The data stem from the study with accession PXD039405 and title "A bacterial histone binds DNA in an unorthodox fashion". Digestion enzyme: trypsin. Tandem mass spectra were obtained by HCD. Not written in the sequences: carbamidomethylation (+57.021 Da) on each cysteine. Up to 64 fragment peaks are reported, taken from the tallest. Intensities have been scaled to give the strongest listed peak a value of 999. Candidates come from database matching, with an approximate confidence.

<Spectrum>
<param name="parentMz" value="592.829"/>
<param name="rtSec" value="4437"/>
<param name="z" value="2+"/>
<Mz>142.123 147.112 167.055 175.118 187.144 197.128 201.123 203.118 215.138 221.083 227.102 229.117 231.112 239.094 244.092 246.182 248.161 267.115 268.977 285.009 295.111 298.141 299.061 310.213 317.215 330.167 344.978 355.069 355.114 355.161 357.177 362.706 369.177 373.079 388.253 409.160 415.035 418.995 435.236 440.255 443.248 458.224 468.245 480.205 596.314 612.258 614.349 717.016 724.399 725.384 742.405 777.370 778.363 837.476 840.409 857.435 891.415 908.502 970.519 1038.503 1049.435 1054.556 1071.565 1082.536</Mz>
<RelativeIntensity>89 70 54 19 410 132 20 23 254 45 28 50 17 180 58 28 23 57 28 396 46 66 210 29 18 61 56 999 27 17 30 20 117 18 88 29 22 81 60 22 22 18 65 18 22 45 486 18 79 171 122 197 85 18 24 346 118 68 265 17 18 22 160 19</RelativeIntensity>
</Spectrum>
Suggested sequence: ITLDQPEAAVK (almost certain, 99%)
Calculated monoisotopic mass: 1183.6449 Da
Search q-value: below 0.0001
Protein match: DNA 3'-5' helicase (B9G79_03685, A0A1Z3N5H0)
Annotation: y1 (147.112) | a2 (187.144) | b2-H2O (197.128) | internal LD-CO (201.123) | b2 (215.138) | internal PE (227.102) | internal LD (229.117) | internal DQ (244.092) | y2 (246.182) | internal PEA (298.141) | b3-H2O (310.213) | y3 (317.215) | internal TLD (330.167) | internal QPE (355.161) | internal LDQ (357.177) | y7-H2O^2 (362.706) | internal PEAA (369.177) | y4 (388.253) | b4 (443.248) | internal TLDQ (458.224) | internal PEAAV (468.245) | y6 (614.349) | y7-H2O (724.399) | y7-NH3 (725.384) | y7 (742.405) | y8-NH3 (840.409) | y8 (857.435) | y9 (970.519) | y10 (1071.565)